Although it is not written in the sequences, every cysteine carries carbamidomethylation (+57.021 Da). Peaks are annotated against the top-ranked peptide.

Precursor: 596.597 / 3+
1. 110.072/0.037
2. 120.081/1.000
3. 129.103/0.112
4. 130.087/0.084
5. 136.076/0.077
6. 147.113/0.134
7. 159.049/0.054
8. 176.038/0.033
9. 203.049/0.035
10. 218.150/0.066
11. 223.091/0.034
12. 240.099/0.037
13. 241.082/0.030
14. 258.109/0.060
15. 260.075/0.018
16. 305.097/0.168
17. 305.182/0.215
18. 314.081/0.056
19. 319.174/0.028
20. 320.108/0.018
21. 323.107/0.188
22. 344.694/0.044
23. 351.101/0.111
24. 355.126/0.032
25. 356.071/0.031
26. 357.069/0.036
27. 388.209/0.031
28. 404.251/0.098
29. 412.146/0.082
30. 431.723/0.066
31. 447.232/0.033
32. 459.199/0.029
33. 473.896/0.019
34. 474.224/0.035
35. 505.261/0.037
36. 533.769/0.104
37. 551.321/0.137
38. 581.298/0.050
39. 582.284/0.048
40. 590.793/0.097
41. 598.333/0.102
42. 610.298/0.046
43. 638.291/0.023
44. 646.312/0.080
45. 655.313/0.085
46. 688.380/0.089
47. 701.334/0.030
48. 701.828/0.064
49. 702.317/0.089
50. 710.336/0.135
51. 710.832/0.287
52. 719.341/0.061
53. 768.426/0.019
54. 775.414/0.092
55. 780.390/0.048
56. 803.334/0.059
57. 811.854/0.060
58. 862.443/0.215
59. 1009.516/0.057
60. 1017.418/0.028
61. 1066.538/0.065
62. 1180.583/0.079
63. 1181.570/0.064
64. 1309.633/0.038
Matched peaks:
imm F	120.081
y13-NH3^2	710.832
y3	305.182
y8	862.443
y5	551.321
y13-H2O^2	710.336
y1	147.113
y1-H2O	129.103
y10^2	533.769
y4	404.251
y11^2	590.793
y7	775.414
y6	688.380
y12^2	655.313
y1-NH3	130.087
y12-H2O^2	646.312
y11	1180.583
y8^2	431.723
y2	218.150
y10	1066.538
y13^2	719.341
int QE	258.109
y9	1009.516
y11-NH3^2	582.284
y6^2	344.694
y12	1309.633
imm H	110.072
int QE-H2O	240.099
y9^2	505.261
y7^2	388.209
int FSSH	459.199
Matches:
1) (carb)-FCQENGFSSHFVSAK (confident, 99%)
Mods: carbamylation on the N-terminus | Share of listed intensity explained: 67% | Precursor neutral mass: 1786.769 Da

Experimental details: Species sampled: Homo sapiens. Digestion protease: trypsin. Spectra were acquired by HCD fragmentation.